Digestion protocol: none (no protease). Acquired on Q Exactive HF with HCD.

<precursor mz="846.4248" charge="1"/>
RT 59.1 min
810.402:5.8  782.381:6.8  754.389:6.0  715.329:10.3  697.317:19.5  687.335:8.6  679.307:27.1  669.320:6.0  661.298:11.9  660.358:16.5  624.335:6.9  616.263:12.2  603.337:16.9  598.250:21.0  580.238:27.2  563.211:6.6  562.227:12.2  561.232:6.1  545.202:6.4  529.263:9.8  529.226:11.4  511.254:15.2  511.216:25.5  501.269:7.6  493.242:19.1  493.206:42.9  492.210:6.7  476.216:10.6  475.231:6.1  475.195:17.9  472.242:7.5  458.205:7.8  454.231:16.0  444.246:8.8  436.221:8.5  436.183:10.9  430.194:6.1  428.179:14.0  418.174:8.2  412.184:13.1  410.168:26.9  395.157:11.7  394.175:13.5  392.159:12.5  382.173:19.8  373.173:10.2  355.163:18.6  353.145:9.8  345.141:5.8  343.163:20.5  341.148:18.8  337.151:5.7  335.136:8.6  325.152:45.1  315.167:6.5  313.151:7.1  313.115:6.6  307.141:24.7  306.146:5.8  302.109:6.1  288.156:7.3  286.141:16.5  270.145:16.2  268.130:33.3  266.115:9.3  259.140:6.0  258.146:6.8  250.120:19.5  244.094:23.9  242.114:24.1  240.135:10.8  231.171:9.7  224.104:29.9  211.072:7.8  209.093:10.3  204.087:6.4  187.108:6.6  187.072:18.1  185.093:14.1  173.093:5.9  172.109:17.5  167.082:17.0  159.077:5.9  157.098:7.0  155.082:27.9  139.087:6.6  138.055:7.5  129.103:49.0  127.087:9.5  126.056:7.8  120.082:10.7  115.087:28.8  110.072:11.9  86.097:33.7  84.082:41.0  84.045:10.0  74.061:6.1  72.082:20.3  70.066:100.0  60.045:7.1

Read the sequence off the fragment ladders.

In neutral form, the 1+ precursor at m/z 846.4248 has a mass of 845.418 Da.

y ladder, starting at 19.018 for water plus a proton, read from the C-terminus:
y2 231.171: +212.153 = possibly L/I + V (order not shown)
y? 603.337: +372.166 = possibly W + W
y? 660.358: +57.021 = G
Remainder from the last y ion to MH+: 186.07 = possibly W, or A + D, or E + G (order not shown)

b ions, from the N-terminus, starting at a proton (1.007):
b? 187.072: +186.065 = possibly W, or A + D, or E + G (order not shown)
b? 244.094: +57.022 = G
b? 341.148: +97.054 = P
b? 428.179: +87.031 = S
b? 529.226: +101.047 = T
b? 616.263: +87.037 = S
b? 715.329: +99.066 = V
The whole peptide (MH+ - H2O) lies 113.09 above the last b ion, matching L/I

Putting the steps together: <186.065>GPSTSVL. This is not a full sequence. Each L may be isoleucine.

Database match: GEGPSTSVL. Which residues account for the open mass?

Gap 186.065 -> GE (186.064)
Whole peptide: calculated 845.413 Da, measured 845.418.

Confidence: 99%
Annotated peaks: imm. S = 60.05, imm. P = 70.07, imm. V = 72.08, imm. T = 74.06, imm. E-H2O = 84.05, imm. L/I = 86.10, a2 = 159.08, b2 = 187.07, int(GPS-H2O) = 224.10, y2 = 231.17, int(GPS) = 242.11, b3 = 244.09, int(PST-H2O) = 268.13, int(TSV-H2O) = 270.15, int(PST) = 286.14, int(TSV) = 288.16, a4 = 313.15, b4 = 341.15, int(GPST) = 343.16, int(PSTS) = 373.17, b5-H2O = 410.17, b5 = 428.18, int(PSTSV) = 472.24, b6-H2O = 511.22, b6 = 529.23, b7-H2O = 598.25, y6 = 603.34, b7 = 616.26, y7 = 660.36, a8 = 687.34, b8-H2O = 697.32, b8 = 715.33